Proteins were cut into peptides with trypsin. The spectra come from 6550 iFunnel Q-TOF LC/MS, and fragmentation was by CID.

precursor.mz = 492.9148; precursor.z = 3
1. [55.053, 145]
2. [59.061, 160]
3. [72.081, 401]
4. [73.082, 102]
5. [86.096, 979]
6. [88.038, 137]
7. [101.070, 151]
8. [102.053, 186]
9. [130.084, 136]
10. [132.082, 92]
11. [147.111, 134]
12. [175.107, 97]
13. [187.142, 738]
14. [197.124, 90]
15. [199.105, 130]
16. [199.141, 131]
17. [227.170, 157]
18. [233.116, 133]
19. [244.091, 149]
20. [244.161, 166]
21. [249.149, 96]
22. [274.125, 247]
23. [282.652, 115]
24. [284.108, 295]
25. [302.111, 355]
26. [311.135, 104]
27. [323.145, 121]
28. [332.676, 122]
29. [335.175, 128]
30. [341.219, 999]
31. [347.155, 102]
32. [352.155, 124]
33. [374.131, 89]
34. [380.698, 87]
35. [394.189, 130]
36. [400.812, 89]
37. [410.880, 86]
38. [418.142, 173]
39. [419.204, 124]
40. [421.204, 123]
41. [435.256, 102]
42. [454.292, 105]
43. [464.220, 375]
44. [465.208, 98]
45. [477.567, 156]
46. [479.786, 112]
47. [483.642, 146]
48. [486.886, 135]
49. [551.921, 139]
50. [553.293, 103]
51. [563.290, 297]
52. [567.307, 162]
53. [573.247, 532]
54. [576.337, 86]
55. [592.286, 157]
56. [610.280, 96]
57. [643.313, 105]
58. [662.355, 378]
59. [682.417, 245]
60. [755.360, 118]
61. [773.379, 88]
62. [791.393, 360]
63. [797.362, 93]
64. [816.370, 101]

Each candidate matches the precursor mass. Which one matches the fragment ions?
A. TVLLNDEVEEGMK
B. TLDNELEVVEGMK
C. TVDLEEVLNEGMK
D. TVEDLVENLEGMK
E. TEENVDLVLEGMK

Chosen: B (TLDNELEVVEGMK). Matched b and y ions stand at 3 for A, 7 for B, 3 for C, 3 for D and 4 for E.

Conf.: high
Peak labels:
ion	m/z
y1	147.111
y3	335.175
y4	464.220
y5	563.290
y6	662.355
y7	791.393
b5	573.247
y1-NH3	130.084
y7-H2O	773.379
b7-H2O	797.362
a2	187.142
imm V	72.081
imm L/I	86.096